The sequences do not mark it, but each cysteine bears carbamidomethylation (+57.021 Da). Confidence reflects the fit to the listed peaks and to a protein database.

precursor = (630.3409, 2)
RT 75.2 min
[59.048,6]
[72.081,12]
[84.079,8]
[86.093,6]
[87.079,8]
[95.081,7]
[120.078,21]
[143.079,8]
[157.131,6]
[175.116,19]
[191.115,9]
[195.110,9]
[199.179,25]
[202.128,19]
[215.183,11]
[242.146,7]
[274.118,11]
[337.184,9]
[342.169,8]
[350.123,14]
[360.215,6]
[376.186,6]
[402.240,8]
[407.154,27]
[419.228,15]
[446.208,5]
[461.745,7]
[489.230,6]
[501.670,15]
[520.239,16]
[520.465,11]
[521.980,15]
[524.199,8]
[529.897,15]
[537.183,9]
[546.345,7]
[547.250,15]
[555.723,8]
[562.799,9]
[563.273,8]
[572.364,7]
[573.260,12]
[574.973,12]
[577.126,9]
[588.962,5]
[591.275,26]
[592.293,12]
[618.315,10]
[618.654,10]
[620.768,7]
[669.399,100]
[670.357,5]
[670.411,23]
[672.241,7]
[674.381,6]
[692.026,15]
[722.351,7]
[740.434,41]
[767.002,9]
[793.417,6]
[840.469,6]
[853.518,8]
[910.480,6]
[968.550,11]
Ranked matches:
1. GSFDLAPGLNLR (almost certain)
Mods: none; Theoretical neutral mass: 1258.6670 Da; Precursor error: +0.2 ppm; Intensity explained: 39%; Bonds covered: 6 of 11; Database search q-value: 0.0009; Protein match: Outer envelope pore protein 37 (L484_020346, W9RFB9); Location: 113-124; Residues whose order the peaks leave open: G1-F3, P7-L9, N10-L11
Fragment ions:
  86.09 immonium L/I
  120.08 immonium F
  175.12 y1
  274.12 b3-H2O
  376.19 internal FDL
  402.24 y3
  407.15 b4
  520.24 b5
  573.26 b6-H2O
  591.28 b6
  669.40 y6
  740.43 y7
  853.52 y8
  968.55 y9

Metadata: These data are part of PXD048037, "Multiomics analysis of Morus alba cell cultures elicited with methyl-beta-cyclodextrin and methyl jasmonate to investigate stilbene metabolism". Origin (species): Morus alba. enzyme=trypsin. Peptides were fragmented with CID and the spectra were recorded on 6550 iFunnel Q-TOF LC/MS.